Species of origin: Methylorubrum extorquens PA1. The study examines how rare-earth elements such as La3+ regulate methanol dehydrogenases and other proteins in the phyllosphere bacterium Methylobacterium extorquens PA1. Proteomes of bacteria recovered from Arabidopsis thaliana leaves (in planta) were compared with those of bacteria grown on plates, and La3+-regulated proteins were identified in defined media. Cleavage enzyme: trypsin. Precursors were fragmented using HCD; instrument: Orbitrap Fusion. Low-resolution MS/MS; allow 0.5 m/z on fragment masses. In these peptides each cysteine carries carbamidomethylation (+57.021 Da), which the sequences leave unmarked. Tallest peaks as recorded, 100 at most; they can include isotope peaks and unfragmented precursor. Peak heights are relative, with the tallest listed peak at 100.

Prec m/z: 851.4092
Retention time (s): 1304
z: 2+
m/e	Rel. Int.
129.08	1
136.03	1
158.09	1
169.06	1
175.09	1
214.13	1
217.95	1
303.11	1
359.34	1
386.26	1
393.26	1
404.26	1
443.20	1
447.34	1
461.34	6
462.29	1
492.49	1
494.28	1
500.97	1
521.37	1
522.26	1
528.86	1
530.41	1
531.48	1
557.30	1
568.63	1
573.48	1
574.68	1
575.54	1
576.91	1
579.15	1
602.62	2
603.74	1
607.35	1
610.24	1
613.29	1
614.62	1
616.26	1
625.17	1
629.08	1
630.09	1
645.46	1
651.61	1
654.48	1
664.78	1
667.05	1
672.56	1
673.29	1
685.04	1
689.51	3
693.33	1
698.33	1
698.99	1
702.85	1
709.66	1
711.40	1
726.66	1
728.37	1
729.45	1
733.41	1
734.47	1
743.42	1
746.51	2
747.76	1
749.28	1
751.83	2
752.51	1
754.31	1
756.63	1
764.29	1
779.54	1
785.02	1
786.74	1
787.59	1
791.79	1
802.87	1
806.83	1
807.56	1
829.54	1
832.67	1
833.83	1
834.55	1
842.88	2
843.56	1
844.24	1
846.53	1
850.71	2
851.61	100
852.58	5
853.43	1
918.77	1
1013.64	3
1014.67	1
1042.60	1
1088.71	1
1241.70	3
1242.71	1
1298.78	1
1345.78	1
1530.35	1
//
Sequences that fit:
#1 AEREQAVNDIDGTQR 99%
Modifications: none | Monoisotopic mass: 1700.8078 Da | Precursor error: -2.3 ppm | Explained intensity: 15% | Backbone bonds with an ion: 9 of 14 | Measured neutral mass: 1700.804 Da | Residues whose order the peaks leave open: A1-E2, E4-Q5, A6-V7, N8-D9, I10-D11
Identified fragments: 175.09 y1, 303.11 y2, 404.26 y3, 461.34 y4, 689.51 y6, 918.77 y8, 1088.71 y10, 1345.78 y12, 673.29 y12++, 751.83 y13++, 1013.64 b9, 1241.70 b11, 1298.78 b12, 386.26 y3-H2O, 672.56 y6-NH3, 787.59 y7-NH3, 842.88 p-H2O++, 462.29 y4 isotope, 1014.67 b9 isotope, 1242.71 b11 isotope